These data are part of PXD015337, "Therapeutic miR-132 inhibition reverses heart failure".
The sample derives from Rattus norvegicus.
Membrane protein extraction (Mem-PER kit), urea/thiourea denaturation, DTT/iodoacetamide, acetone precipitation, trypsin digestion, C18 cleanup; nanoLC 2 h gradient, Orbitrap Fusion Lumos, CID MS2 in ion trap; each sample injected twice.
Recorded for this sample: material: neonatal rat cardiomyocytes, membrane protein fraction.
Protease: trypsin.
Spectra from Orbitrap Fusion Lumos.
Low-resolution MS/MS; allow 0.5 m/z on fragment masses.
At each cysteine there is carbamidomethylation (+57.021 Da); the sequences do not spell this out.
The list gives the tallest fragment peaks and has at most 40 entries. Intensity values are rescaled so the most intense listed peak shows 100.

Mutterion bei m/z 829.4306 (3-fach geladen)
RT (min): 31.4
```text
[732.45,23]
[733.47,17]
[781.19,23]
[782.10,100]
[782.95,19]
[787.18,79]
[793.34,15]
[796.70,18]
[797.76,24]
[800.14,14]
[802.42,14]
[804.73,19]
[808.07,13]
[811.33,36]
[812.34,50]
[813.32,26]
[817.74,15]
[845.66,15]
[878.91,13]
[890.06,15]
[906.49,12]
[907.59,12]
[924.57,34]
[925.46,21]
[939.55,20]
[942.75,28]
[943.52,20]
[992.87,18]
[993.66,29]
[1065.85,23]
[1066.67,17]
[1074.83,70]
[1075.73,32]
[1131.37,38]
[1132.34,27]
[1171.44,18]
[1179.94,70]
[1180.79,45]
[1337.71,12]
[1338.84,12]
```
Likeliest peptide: KPIYTPSHPKEESFLSQCPIK
Conf.: 99%
Modifications: only the fixed ones; Elemental formula: C113H176N28O33S; Monoisotopic mass: 2485.2675 Da; Mass error: +1.0 ppm; Backbone bonds with an ion: 8 of 20; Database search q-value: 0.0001; Stretches of unproven order: Y4-T5, P6-H8, P9-K10, E11-F14, S16-K21
Fragment annotation: y6 = 732.45; y7 +L = 845.66; y11 = 1337.71; y13^2 +PK = 782.10; y16^2 +PSH = 942.75; y18^2 +YT = 1074.83; y19^2 +I = 1131.37; y20^2 +P = 1179.94; y20^3 = 787.18; b8 = 924.57; b8-H2O = 906.49; b18^2 or y18-H2O^2 = 1065.85; b8 iso1 = 925.46; y11 iso1 = 1338.84